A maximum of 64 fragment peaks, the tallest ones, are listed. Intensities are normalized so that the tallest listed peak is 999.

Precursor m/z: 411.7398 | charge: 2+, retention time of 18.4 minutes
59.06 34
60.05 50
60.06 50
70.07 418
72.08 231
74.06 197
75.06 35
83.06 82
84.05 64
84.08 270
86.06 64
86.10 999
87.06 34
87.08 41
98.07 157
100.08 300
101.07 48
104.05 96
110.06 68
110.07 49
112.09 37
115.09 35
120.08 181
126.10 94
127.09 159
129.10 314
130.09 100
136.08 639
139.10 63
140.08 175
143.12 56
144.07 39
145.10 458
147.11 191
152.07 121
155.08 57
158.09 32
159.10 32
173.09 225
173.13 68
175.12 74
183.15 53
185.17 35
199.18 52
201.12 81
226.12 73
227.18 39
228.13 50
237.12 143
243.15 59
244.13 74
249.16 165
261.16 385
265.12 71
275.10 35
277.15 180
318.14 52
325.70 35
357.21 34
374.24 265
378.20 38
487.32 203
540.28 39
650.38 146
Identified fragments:
74.06	imm(T)
84.08	imm(K-NH3)
86.10	imm(L/I)
87.06	imm(N)
129.10	y1-H2O+
130.09	y1-NH3+
136.08	imm(Y)
145.10	a2+
147.11	y1+
155.08	b2-H2O+
173.09	b2+
199.18	internal LI-CO
227.18	internal LI
228.13	internal IN
237.12	internal TY-CO
243.15	y2-H2O+
244.13	y2-NH3+
249.16	internal YL-CO
261.16	y2+
265.12	internal TY
277.15	internal YL
318.14	b3-H2O+
325.70	y5++
357.21	y3-NH3+
374.24	y3+
378.20	internal TYL
487.32	y4+
650.38	y5+
Matches:
- ATYLINK [0.99]
Calculated monoisotopic mass: 821.4647 Da
Mass error: +0.4 ppm
Share of listed intensity explained: 63%
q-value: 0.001
Organism: Anaerostipes caccae
Observed mass: 821.465 Da

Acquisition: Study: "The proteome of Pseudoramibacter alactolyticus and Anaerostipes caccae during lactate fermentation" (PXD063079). Organisms in this study: Anaerostipes caccae and Pseudoramibacter alactolyticus. Proteomics of the chain-elongating bacteria Pseudoramibacter alactolyticus and Anaerostipes caccae grown on lactate with added acetate. For P. alactolyticus, the effect of leaving out acetate on the soluble proteome was also tested by comparing cultures grown on lactate with and without acetate. Recorded for this sample: material: cells; time: mid-exponential phase. Protease: trypsin. Peptides were fragmented with HCD and the spectra were recorded on Q Exactive.